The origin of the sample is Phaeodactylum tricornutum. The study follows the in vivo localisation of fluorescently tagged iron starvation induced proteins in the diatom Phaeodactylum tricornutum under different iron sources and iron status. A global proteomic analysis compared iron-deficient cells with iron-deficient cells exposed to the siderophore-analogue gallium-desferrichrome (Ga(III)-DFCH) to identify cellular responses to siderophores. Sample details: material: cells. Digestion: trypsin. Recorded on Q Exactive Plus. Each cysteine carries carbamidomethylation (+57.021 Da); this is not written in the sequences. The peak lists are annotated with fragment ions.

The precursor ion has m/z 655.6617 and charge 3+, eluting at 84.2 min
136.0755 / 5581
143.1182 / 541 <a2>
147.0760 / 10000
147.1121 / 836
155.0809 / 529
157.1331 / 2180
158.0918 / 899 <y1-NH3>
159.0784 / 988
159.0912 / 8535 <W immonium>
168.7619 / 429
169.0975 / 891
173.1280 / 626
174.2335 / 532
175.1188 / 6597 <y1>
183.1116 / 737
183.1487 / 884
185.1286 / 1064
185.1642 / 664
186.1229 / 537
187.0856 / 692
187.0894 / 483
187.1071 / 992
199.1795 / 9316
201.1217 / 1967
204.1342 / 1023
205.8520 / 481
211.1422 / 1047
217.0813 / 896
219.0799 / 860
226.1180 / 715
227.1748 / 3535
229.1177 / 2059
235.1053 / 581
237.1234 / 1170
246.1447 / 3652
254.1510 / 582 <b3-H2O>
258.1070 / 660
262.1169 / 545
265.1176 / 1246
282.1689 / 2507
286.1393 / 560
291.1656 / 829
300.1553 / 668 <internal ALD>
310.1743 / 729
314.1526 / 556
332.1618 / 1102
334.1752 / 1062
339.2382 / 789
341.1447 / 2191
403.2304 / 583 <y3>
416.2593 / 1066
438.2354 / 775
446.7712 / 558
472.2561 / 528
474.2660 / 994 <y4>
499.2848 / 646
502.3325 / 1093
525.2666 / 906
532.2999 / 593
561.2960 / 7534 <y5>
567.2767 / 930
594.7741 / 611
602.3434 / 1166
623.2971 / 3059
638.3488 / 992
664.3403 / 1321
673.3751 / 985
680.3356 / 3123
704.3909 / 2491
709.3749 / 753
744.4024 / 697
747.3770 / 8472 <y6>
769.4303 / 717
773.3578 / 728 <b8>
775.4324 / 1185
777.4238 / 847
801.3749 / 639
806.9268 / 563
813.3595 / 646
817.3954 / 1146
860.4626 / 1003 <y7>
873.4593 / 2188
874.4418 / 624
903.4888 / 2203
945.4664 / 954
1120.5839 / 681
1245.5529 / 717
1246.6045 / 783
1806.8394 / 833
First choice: LGTISDADFNALWSALDR, probability 90%
PTMs: none
Formula: C87H133N23O29
Calculated mass: 1963.9640 Da
Bonds covered: 7 of 17
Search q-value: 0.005
Source protein: EF-hand domain-containing protein (PHATRDRAFT_55097, B7GBS5)
Residues: 405-422
Protein's organism: Phaeodactylum tricornutum